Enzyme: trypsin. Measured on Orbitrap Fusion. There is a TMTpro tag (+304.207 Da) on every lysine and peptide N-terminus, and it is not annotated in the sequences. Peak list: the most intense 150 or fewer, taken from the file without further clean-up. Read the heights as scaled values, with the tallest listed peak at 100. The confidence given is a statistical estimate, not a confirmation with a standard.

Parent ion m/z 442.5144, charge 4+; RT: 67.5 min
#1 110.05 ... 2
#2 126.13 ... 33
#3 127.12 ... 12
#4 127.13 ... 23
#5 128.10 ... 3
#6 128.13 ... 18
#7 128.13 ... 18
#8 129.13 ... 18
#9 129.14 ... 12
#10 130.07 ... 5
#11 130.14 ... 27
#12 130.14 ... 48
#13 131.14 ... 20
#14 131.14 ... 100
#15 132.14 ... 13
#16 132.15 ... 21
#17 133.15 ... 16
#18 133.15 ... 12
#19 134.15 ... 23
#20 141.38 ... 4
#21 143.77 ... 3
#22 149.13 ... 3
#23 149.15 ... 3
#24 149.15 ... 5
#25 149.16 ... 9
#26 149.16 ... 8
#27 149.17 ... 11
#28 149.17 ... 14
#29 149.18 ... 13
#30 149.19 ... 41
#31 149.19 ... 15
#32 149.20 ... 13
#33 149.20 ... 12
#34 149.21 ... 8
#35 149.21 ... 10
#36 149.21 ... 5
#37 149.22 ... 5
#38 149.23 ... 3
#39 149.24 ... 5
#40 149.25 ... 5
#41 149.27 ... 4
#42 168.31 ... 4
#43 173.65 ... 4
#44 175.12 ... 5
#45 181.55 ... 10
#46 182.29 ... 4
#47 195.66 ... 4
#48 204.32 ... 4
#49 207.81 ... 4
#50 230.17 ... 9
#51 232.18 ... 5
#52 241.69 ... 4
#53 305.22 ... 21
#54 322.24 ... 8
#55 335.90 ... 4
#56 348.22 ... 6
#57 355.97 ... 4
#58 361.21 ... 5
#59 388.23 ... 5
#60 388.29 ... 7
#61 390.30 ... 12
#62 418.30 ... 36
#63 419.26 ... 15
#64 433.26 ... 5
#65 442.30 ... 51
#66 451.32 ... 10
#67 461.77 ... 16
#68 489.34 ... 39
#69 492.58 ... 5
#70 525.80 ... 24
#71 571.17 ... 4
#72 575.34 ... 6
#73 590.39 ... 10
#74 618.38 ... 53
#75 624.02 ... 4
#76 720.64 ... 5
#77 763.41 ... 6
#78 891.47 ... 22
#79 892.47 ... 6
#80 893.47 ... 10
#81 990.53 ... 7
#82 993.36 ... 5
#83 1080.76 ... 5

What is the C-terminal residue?
It is arginine (R).

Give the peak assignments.
reporter at 126.13; reporter at 127.12; reporter at 127.13; reporter at 128.13; reporter at 128.13; reporter at 129.13; reporter at 129.14; reporter at 130.14; reporter at 130.14; reporter at 131.14; reporter at 131.14; reporter at 132.14; reporter at 132.15; reporter at 133.15; reporter at 133.15; reporter at 134.15; y1 at 175.12; intact tag at 305.22; a1 at 390.30; b1 at 418.30; y5^2 at 433.26; y6^2 at 461.77; b2 at 489.34; y8^2 at 525.80; y9^2 at 575.34; a3 at 590.39; b3 at 618.38

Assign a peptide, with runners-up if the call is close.
IAEVGAGGNKSR
Est. probability: 99%

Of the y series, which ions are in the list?
y1, y5, y6, y8 and y9.

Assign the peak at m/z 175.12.
At m/z 175.12: y1, corresponding to the last residue (R), charge 1+.